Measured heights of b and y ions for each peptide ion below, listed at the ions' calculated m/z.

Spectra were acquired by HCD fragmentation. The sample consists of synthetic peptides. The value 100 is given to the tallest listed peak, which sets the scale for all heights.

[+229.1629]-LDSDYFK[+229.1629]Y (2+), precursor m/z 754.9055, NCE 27
343.254 27 b(1)
458.281 75 b(2)
539.339 14 y(2)
545.313 8 b(3)
660.340 100 b(4)
664.369 82 b(7)++
686.407 21 y(3)
823.404 20 b(5)
849.471 98 y(4)
964.498 10 y(5)
970.472 15 b(6)
1051.530 86 y(6)
1166.557 47 y(7)

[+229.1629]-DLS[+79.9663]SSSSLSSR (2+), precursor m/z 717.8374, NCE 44
175.119 79 y(1)
262.151 15 y(2)
345.197 100 b(1)
349.183 11 y(3)
458.281 20 b(2)
462.267 7 y(4)
549.299 5 y(5)
636.331 7 y(6)
810.395 7 y(8)

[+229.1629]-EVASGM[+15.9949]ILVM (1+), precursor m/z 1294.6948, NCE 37
359.213 78 b(1)
458.281 75 b(2)
529.318 66 b(3)
616.350 49 b(4)
673.372 100 b(5)
820.407 49 b(6)
933.491 21 b(7)
1046.575 12 b(8)
1145.644 3 b(9)

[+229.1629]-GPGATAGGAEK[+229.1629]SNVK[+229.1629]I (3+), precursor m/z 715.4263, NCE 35
287.192 100 b(1)
384.244 4 b(2)
441.266 15 b(3)
489.360 50 y(2)
512.303 29 b(4)
573.884 76 y(6)++
588.428 20 y(3)
613.351 20 b(5)
638.405 20 y(7)++
673.924 12 y(8)++
678.388 94 b(11)++
684.388 19 b(6)
721.904 15 b(12)++
730.945 31 y(10)++
741.409 9 b(7)
766.464 24 y(11)++
778.925 30 b(13)++
789.503 28 y(5)
798.431 8 b(8)
816.988 25 y(12)++
828.459 22 b(14)++
852.506 11 y(13)++
869.468 10 b(9)
881.017 8 y(14)++
929.544 67 y(15)++
998.510 15 b(10)
1146.761 5 y(6)

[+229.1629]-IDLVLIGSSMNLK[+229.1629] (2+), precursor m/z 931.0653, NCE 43
343.254 14 b(1)
376.276 27 y(1)
458.281 100 b(2)
489.360 9 y(2)
571.365 53 b(3)
603.403 9 y(3)
670.434 51 b(4)
734.443 5 y(4)
783.518 29 b(5)
821.475 4 y(5)
896.602 6 b(6)
908.507 5 y(6)
953.623 3 b(7)
965.529 12 y(7)
1040.655 2 b(8)
1078.613 7 y(8)
1191.697 5 y(9)